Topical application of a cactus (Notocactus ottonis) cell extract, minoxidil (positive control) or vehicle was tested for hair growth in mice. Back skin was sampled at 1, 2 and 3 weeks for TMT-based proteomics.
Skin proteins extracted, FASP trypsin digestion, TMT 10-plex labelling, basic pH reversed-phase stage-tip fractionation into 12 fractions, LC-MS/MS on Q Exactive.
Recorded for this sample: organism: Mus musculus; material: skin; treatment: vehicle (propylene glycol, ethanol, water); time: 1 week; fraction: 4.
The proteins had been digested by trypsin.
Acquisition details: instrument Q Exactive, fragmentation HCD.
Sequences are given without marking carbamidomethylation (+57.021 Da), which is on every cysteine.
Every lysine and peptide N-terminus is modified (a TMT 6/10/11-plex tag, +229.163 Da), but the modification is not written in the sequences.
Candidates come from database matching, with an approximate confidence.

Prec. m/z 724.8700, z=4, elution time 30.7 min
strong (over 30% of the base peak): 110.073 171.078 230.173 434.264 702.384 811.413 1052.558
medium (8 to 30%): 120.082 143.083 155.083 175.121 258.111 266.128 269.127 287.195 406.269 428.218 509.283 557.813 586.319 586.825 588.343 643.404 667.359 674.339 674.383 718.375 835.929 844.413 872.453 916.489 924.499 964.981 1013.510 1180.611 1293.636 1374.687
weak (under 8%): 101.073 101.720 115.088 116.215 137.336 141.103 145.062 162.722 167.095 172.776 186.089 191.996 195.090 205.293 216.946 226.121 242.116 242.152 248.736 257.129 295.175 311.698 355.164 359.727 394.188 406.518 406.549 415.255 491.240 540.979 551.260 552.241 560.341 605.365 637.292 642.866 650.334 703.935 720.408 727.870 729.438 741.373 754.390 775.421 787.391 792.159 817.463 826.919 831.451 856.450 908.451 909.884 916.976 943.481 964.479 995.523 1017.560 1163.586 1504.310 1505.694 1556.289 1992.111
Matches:
1. GFPGNP[Oxidation]GPP[Oxidation]GSPGAAGHQGAIGSP[Oxidation]GPAGPR	60%
2. something unlisted	40%
Observed mass: 2895.451 Da
Peak annotations: imm Q = 101.073, imm H = 110.073, int AA-CO = 115.088, imm F = 120.082, int AA = 143.083, int GS = 145.062, int PG = 155.083, int GH-CO = 167.095, int P[Oxidation]G = 171.078, y1 = 175.121, int QG = 186.089, int GH = 195.090, int PGA = 226.121, whole tag = 230.173, int GSP = 242.116, int GAI = 242.152, int QGA = 257.129, int P[Oxidation]GS = 258.111, int HQ = 266.128, int PGN = 269.127, b1 = 287.195, int PP[Oxidation]GS = 355.164, int AGHQ = 394.188, a2 = 406.269, b2 = 434.264, int PGAAGH = 491.240, a4 = 560.341, b4 = 588.343, y7-NH3 = 650.334, y7 = 667.359, b5 = 702.384, y8 = 754.390, y9 = 811.413, y19-H2O²⁺ = 826.919, y19²⁺ = 835.929, b7 = 872.453, y10 = 924.499, y22²⁺ = 964.479, y22²⁺ M+1 = 964.981, y12 = 1052.558, y13-NH3 = 1163.586, y13 = 1180.611, y15 = 1374.687